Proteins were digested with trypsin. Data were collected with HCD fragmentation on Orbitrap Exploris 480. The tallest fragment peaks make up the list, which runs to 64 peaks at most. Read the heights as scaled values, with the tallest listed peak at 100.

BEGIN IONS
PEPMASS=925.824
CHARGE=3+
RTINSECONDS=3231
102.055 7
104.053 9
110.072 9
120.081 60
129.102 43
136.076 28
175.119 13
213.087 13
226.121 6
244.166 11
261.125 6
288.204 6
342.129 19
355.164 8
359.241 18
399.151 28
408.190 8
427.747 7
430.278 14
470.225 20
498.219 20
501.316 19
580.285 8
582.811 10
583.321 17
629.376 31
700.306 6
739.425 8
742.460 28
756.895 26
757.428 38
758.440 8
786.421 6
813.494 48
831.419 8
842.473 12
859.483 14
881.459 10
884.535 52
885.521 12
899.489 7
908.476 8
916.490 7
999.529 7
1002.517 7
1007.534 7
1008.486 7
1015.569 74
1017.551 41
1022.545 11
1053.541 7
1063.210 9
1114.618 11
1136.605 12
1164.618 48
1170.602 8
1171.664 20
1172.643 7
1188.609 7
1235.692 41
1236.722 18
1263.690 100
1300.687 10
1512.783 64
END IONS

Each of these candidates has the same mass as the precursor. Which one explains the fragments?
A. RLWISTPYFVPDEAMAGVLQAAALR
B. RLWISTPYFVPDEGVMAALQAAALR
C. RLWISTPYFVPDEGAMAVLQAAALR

B
b and y ions matched in the spectrum: 17 for A, 21 for B and 19 for C.

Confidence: 0.99
Labelled peaks: Imm-E = 102.055; Imm-M = 104.053; Imm-F = 120.081; Imm-Y = 136.076; y1 = 175.119; int PD = 213.087; int PY = 261.125; y2 = 288.204; int PDE = 342.129; y3 = 359.241; int PDEG = 399.151; int PYF = 408.190; b7(2+) = 427.747; y4 = 430.278; int PDEGV = 498.219; y5 = 501.316; b9(2+) = 582.811; y6 = 629.376; b6-H2O = 739.425; y7 = 742.460; y15(2+) = 756.895; b6 = 757.428; y8 = 813.494; b14(2+) = 831.419; y9 = 884.535; b8-H2O = 999.529; y10 = 1015.569; b8 = 1017.551; b9 = 1164.618; y12 = 1171.664; a10 = 1235.692; b10 = 1263.690; y13 = 1300.687; y15 = 1512.783